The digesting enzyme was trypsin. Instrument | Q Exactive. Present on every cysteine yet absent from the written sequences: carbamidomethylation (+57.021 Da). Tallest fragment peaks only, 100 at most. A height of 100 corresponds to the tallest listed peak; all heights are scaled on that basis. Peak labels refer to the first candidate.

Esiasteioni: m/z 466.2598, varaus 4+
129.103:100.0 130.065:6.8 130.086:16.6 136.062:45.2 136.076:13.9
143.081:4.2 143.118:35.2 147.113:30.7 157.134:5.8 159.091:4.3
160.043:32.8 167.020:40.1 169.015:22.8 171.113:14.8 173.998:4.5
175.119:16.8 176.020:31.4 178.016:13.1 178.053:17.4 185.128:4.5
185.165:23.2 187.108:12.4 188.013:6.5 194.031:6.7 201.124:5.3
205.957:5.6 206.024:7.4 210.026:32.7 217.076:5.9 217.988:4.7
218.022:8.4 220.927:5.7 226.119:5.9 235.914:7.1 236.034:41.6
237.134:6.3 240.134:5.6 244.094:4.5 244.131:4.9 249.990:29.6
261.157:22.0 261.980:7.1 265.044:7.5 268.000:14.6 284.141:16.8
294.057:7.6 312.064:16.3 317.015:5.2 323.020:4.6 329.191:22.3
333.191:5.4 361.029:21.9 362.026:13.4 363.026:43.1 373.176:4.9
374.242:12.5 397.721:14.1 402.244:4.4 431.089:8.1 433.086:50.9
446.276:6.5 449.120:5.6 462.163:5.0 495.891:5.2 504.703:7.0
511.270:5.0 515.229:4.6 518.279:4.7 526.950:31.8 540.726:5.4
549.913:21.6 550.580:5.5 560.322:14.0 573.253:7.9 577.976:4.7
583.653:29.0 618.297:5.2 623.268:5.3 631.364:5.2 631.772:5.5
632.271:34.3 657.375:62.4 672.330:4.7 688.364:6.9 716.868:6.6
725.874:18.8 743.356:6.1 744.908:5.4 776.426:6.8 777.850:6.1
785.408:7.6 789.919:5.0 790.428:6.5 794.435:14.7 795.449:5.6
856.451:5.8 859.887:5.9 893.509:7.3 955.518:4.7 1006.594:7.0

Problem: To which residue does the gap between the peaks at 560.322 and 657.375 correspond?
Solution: gap=97.053; residue=proline (P); residue mass=97.053

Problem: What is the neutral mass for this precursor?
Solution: Applying (m/z − 1.00728) × 4 yields 1861.010 Da.

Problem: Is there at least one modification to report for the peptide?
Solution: Nope.

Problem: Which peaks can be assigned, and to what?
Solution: y(1) +K = 147.11, y(2) +N = 261.16, y(3) +I = 374.24, y(4) +W = 560.32, y(5) +P = 657.38, y(5)²⁺ = 329.19, y(6) +H = 794.44, y(6)²⁺ = 397.72, y(7) +V = 893.51, y(8) +I = 1006.59, y(12)²⁺ = 725.87, y(13)²⁺ +K = 789.92, y(13)³⁺ = 526.95, y(15)³⁺ +GL = 583.65, b(2) +LG = 171.11, b(7) = 785.41, b(8) +A = 856.45, y(1)-H2O = 129.10, y(1)-NH3 = 130.09, y(2)-NH3 = 244.13, y(12)-H2O²⁺ = 716.87, a(2) = 143.12, int. KED = 373.18, int. PWIN = 511.27, imm(W) = 159.09, y(13)²⁺ iso1 = 790.43

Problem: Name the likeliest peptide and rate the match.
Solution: LGLKEDEAIVHPWINK [firm]

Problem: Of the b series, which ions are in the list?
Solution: b2, b7 and b8.

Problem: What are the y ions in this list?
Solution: y1, y2, y3, y4, y5, y6, y7, y8, y12, y13 and y15.

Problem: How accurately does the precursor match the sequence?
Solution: The calculated m/z comes out at 466.2597, for an error of +0.2 ppm.

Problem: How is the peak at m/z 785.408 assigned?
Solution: The identity of the m/z 785.408 peak is b(7): the first 7 residues (LGLKEDE), charge 1+.